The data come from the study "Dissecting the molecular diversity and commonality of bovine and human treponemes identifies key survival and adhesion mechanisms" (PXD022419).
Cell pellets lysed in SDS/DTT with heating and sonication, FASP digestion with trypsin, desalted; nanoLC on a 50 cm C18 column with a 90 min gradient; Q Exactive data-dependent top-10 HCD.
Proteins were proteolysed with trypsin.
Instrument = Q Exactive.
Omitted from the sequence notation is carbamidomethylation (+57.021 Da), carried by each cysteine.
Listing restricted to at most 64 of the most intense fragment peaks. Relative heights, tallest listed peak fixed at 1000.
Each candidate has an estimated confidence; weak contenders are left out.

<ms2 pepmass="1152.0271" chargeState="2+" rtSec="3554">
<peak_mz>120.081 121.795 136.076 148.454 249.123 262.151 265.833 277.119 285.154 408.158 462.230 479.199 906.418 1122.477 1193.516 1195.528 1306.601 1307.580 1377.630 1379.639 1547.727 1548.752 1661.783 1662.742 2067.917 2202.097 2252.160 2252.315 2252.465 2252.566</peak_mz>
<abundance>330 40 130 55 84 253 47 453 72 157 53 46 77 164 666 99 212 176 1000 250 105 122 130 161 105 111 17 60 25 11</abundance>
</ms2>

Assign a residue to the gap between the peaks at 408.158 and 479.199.
The peaks are 71.041 apart, matching alanine (A) with residue mass 71.037.

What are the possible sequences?
FEMAYNGIAIASENMQAAESR
Match probability: 99%

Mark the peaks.
120.081 (imm(F)); 136.076 (imm(Y)); 249.123 (a2); 262.151 (y2); 277.119 (b2); 285.154 (internal NGI); 408.158 (b3); 462.230 (y4); 479.199 (b4); 906.418 (y8); 1122.477 (y10); 1193.516 (y11); 1306.601 (y12); 1377.630 (y13); 1379.639 (b13-18); 1547.727 (y15); 1661.783 (y16)

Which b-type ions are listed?
b2, b3 and b4.

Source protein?
Flagellin (TPE_2206, S5ZWC7, Treponema pedis), residues 217 to 237.

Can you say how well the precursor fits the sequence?
The calculated m/z comes out at 1152.0252, for an error of +1.7 ppm.

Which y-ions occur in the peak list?
y2, y4, y8, y10, y11, y12, y13, y15 and y16.